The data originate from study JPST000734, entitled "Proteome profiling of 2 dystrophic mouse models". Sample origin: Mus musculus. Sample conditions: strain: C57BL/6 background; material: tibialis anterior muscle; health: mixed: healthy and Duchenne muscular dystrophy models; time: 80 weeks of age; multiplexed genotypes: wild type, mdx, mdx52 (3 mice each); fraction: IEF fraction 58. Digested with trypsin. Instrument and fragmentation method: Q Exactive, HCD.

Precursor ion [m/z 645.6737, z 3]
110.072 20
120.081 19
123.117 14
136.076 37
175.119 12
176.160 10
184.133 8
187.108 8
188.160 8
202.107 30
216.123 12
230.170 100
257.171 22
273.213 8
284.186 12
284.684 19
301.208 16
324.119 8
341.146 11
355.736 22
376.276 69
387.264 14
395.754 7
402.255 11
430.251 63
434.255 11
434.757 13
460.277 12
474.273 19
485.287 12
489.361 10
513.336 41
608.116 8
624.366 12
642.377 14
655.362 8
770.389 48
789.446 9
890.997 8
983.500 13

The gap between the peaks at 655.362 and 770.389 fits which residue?
With a residue mass of 115.027, aspartate (D) matches the gap of 115.027.

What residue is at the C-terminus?
K = lysine.

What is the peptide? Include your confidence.
[+229.1629]-AEPQDVNYFEHK[+229.1629]
Reliability: 0.99

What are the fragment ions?
y1 (376.276), y2 (513.336), y2²⁺ (257.171), y3 (642.377), y4 (789.446), b1 (301.208), b2 (430.251), b4 (655.362), b5 (770.389), b7 (983.500), y3-H2O (624.366), a1 (273.213), a2 (402.255), int. PQD (341.146), immonium H (110.072), immonium F (120.081), immonium Y (136.076), cleaved tag (230.170)

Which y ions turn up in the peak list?
y1, y2, y3 and y4.